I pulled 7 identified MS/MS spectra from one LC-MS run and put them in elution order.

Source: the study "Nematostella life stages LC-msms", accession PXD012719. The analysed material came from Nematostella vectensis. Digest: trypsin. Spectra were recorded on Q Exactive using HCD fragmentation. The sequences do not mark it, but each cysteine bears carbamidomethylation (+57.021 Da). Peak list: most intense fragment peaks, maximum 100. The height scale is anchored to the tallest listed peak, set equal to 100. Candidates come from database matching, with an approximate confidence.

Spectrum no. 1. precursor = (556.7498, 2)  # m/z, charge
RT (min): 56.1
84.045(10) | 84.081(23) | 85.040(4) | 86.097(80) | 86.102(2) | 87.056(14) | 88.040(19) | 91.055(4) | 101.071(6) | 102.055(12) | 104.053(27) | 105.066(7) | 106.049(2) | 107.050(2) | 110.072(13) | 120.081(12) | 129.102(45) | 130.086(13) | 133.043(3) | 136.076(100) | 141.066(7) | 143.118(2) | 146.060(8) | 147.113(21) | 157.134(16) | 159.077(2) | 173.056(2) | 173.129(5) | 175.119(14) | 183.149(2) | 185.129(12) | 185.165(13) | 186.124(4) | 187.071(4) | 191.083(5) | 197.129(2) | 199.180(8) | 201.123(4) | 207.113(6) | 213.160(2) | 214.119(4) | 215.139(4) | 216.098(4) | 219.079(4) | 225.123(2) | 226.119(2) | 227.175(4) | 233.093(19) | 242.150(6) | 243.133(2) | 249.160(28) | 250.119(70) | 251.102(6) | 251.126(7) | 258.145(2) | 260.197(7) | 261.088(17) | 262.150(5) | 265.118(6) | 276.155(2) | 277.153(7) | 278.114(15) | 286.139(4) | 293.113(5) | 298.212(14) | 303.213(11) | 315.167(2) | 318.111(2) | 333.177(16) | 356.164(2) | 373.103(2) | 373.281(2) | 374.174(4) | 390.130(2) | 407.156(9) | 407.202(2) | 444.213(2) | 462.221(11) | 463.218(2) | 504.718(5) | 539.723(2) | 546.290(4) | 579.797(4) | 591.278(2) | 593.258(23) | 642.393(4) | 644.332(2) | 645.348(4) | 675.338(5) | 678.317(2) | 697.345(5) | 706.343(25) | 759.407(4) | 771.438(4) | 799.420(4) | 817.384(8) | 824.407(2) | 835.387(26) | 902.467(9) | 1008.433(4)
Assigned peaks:
ion	m/z
y1	147.113
y2	276.155
y3	333.177
y4	462.221
y5	593.258
y6	706.343
y7	835.387
b2	278.114
b3	407.156
y1-18	129.102
y1-17	130.086
y2-18	258.145
y3-18	315.167
y4-18	444.213
b2-17	261.088
b3-17	390.130
a1	87.056
a2	250.119
int(EG-28)	159.077
int(EG)	187.071
int(EI-28)	215.139
int(EI-18)	225.123
int(EI)	243.133
int(YE-28)	265.118
int(YE)	293.113
int(MEG)	318.111
int(EIM-18)	356.164
int(EIM)	374.174
E-18 immonium	84.045
K-17 immonium	84.081
L/I immonium	86.097
E immonium	102.055
M immonium	104.053
Y immonium	136.076
Putative peptide: NYEIMEGEK
ID confidence: secure, 99%
Explained intensity: 60%; Bond coverage: 7 of 8; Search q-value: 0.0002

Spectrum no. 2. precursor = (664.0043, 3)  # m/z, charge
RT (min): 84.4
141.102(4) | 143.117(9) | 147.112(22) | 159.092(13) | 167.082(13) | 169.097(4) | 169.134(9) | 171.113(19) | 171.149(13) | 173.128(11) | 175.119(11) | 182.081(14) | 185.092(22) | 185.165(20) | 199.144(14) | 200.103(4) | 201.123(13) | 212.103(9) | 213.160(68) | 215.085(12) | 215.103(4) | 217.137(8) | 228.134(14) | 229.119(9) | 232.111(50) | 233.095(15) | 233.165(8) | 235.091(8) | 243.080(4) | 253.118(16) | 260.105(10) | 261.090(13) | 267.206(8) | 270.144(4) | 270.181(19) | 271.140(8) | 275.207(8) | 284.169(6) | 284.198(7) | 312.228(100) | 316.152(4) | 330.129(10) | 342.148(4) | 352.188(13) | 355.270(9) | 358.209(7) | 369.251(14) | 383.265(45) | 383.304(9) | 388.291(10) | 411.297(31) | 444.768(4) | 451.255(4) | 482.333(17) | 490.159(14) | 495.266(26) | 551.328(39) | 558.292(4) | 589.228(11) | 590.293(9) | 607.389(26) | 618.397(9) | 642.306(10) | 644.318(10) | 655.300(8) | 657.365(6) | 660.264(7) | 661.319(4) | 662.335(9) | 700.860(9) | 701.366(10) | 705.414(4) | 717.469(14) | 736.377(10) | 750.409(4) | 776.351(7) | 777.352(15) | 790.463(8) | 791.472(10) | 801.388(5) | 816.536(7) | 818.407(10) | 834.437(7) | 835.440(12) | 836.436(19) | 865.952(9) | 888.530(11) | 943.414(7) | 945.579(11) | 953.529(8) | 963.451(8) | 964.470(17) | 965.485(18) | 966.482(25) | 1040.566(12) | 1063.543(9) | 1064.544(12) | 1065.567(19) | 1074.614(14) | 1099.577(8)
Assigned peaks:
ion	m/z
y1	147.112
y2	275.207
y3	388.291
y5	618.397
y6	717.469
y7	816.536
y8	945.579
y9	1074.614
y15^2	865.952
b2	260.105
b4	490.159
b5	589.228
b6	660.264
y11-17^2	657.365
a2	232.111
Putative peptide: CVDDVAQQEEVVMVLKK
ID confidence: secure, 99%
Explained intensity: 15%; Bond coverage: 12 of 16; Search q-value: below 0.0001; Protein's organism: Nematostella vectensis

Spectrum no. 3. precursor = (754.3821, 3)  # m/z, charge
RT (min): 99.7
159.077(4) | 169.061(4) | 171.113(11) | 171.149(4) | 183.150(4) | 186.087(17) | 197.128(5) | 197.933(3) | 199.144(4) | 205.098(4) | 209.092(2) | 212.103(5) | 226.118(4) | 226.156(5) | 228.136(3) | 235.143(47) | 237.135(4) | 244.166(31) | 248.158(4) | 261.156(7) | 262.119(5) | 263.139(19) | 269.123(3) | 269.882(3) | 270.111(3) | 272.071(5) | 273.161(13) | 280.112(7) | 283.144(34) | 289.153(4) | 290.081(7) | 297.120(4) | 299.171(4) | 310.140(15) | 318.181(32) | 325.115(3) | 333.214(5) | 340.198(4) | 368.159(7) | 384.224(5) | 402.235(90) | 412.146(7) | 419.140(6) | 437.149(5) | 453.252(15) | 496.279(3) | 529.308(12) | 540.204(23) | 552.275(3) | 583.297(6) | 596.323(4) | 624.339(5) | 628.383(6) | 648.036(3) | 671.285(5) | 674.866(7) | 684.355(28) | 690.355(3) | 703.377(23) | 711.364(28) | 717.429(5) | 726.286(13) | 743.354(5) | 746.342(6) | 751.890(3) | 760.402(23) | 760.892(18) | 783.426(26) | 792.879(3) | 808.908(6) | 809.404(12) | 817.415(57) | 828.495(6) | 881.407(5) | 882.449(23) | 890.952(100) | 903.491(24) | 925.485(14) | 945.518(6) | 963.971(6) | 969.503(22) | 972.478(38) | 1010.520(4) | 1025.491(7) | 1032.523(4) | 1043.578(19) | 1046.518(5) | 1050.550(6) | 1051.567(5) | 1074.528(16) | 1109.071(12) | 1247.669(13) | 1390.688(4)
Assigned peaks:
ion	m/z
y2	244.166
y4	529.308
y5	628.383
y7	828.495
y10	1043.578
y12	1247.669
y12^2	624.339
y13^2	674.866
y14^2	703.377
y15^2	760.402
y16^2	817.415
y17^2	890.952
y18^2	972.478
y20^2	1074.528
b2	171.113
b3	318.181
y2-18	226.156
y15-17^2	751.890
y16-17^2	808.908
y17-17^2	882.449
y18-17^2	963.971
int(GFG)	262.119
int(GFY)	368.159
Putative peptide: LGFYFNNGTGFGSASIVREPK
ID confidence: secure, 99%
Explained intensity: 40%; Bond coverage: 14 of 20; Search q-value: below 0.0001; Protein's organism: Nematostella vectensis

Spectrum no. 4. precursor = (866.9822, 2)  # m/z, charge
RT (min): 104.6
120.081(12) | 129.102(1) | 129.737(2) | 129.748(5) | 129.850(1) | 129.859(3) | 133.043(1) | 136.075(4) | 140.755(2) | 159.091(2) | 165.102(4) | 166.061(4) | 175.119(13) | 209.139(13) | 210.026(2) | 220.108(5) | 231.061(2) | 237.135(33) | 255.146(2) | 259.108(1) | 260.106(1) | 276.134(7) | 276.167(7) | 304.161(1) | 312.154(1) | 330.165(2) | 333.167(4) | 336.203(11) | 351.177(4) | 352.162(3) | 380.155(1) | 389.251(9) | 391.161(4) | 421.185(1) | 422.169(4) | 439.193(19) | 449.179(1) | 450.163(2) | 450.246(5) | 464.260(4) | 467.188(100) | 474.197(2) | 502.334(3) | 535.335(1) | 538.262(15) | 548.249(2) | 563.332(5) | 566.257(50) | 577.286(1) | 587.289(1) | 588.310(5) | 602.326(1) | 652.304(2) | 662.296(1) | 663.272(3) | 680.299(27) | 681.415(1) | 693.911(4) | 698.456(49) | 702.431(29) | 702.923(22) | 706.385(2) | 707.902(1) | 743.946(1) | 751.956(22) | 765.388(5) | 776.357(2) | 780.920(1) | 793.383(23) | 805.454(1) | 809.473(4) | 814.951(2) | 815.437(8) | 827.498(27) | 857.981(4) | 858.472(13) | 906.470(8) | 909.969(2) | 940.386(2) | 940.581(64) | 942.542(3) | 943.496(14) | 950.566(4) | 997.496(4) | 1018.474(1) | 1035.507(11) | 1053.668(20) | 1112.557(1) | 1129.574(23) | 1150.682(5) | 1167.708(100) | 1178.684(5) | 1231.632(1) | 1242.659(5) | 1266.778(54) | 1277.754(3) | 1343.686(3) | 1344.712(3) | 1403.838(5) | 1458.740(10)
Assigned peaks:
ion	m/z
y1	175.119
y2	276.167
y3	389.251
y4	502.334
y6	698.456
y7	827.498
y8	940.581
y9	1053.668
y10	1167.708
y11	1266.778
y12	1403.838
y13^2	751.956
y14^2	809.473
b2	231.061
b4	467.188
b5	566.257
b6	680.299
b7	793.383
b8	906.470
b9	1035.507
b11	1231.632
b12	1344.712
y10-17	1150.682
y12-17^2	693.911
b4-18	449.179
b5-18	548.249
b6-17	663.272
b7-17	776.357
b9-17	1018.474
a4	439.193
a5	538.262
a6	652.304
a7	765.388
p-18^2	857.981
p-17^2	858.472
int(VH-28)	209.139
int(VH)	237.135
int(VHV)	336.203
int(HVN)	351.177
int(DVH)	352.162
int(VHVN)	450.246
int(HVNI)	464.260
Putative peptide: DDVHVNILEPVIITR
ID confidence: secure, 99%
Explained intensity: 75%; Bond coverage: 13 of 14; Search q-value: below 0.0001; Protein's organism: Nematostella vectensis
Probably mixed in: FQDTLWQLNGNLER, charge 2, m/z 867.43; its peaks: b2 276.134, y2 304.161, b3 391.161, y5 588.310, y7 815.437, y8 943.496, y9 1129.574, y10 1242.659, y12 1458.740

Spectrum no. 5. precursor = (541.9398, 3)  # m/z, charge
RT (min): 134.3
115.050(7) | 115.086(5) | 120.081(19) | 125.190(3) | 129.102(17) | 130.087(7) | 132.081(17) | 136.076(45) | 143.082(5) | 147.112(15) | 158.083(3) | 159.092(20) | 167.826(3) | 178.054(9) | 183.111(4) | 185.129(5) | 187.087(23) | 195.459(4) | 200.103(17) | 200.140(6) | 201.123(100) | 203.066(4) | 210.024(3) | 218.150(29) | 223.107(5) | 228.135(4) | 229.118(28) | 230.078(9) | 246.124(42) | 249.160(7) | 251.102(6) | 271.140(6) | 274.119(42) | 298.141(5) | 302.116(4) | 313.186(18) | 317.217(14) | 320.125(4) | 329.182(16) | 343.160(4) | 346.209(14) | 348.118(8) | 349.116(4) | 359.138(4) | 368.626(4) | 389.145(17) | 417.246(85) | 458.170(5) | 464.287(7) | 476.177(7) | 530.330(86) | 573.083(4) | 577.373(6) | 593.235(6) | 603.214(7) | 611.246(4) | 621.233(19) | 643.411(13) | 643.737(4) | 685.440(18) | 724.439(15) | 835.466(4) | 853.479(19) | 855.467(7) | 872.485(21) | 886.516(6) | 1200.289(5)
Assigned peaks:
ion	m/z
y1	147.112
y2	218.150
y3	346.209
y4	417.246
y5	530.330
y6	643.411
y8	872.485
b2	274.119
b3	389.145
b4	476.177
y1-18	129.102
y1-17	130.087
y2-18	200.140
y2-17	201.123
y3-17	329.182
b4-18	458.170
b5-18	621.233
a2	246.124
int(LA)	185.129
int(AQ)	200.103
int(DS)	203.066
int(SY-28)	223.107
int(NL)	228.135
int(ID)	229.118
int(DN)	230.078
int(SY)	251.102
int(AQA)	271.140
int(WD)	302.116
int(LAQ)	313.186
int(IDN)	343.160
Y immonium	136.076
W immonium	159.092
Putative peptide: SWDSYIDNLLAQAK
ID confidence: secure, 99%
Explained intensity: 73%; Bond coverage: 10 of 13; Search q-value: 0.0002; Protein's organism: Nematostella vectensis

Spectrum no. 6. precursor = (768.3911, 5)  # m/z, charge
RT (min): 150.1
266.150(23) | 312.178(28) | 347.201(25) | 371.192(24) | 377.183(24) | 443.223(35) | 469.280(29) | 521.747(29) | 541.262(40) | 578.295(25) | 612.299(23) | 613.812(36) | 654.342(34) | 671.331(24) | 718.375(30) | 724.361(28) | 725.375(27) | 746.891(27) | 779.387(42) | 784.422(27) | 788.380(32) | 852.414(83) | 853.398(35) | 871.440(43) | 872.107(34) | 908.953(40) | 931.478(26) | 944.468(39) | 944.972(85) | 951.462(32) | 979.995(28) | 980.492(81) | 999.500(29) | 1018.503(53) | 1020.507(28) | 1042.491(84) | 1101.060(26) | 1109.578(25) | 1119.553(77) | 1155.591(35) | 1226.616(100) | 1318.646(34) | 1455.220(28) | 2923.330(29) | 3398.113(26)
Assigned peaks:
ion	m/z
y2	312.178
y3	443.223
y5	671.331
y6	784.422
y7	931.478
y8	1018.503
y9	1119.553
y11	1318.646
y14^2	852.414
y15^2	908.953
y16^2	944.468
y17^2	979.995
y19^2	1101.060
y23^3	871.440
y27^3	999.500
b7^2	371.192
b10	1042.491
b10^2	521.747
b11	1155.591
b11^2	578.295
b12	1226.616
b12^2	613.812
y13-17^2	779.387
int(FQT)	377.183
int(PSVQE)	541.262
int(PSVQEL)	654.342
y16^2 iso1	944.972
Putative peptide: GAVFQTHTAELAPSVQELAALEQQAQTSFIDLMHR
ID confidence: secure, 99%
Explained intensity: 67%; Bond coverage: 18 of 34; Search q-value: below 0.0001; Protein's organism: Nematostella vectensis

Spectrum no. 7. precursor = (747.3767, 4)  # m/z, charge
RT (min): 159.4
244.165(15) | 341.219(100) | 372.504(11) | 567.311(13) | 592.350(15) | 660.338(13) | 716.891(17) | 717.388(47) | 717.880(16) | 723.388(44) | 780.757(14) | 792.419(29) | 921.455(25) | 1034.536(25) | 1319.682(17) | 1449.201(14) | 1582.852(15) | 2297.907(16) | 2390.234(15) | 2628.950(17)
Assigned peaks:
ion	m/z
y2	244.165
y3	341.219
y6	792.419
y7	921.455
y8	1034.536
y9^2	567.311
y11	1319.682
y11^2	660.338
y12^2	716.891
b5	592.350
b6	723.388
Putative peptide: IDILHMLSCDDQLLADVLEWHQPPK
ID confidence: probable, 90%
Explained intensity: 65%; Bond coverage: 10 of 24; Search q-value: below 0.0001; Protein's organism: Nematostella vectensis